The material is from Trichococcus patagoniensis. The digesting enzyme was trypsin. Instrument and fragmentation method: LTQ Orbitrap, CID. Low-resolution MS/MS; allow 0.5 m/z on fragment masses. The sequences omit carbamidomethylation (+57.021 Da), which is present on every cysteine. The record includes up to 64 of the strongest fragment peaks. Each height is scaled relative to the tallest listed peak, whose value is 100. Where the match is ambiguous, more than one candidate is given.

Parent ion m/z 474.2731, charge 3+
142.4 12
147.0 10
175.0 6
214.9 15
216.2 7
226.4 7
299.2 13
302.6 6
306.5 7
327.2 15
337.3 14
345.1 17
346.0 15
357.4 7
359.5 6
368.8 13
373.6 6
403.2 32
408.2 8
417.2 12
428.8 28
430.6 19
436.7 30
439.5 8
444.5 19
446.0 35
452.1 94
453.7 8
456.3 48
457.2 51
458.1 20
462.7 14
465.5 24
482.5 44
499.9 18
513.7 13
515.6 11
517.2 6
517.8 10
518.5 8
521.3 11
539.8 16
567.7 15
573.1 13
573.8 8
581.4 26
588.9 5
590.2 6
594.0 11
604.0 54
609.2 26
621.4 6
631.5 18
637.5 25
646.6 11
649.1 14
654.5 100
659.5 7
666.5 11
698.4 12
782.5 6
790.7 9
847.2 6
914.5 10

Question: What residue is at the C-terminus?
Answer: Lysine, K.

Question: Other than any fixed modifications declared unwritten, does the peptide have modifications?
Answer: No, nothing to report.

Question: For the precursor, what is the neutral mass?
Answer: From (m/z − 1.00728) × 3 we get 1419.797 Da.

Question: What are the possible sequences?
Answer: ITKDGKEFEILK
Reliability: 0.99
Lower-ranked matches: none close

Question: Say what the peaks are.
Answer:
- 147.0: y1
- 453.7: y7^2+
- 482.5: y8^2+
- 539.8: y9^2+
- 604.0: y10^2+
- 403.2: y10^3+
- 654.5: y11^2+
- 436.7: y11^3+
- 214.9: b2
- 581.4: b10^2+

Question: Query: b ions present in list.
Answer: b2 and b10.

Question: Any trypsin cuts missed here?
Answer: The count is 2, after K3 and K6.

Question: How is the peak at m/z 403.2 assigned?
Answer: Ion: y10^3+. m/z: 403.2. Corresponds to the last 10 residues (KDGKEFEILK), charge 3+.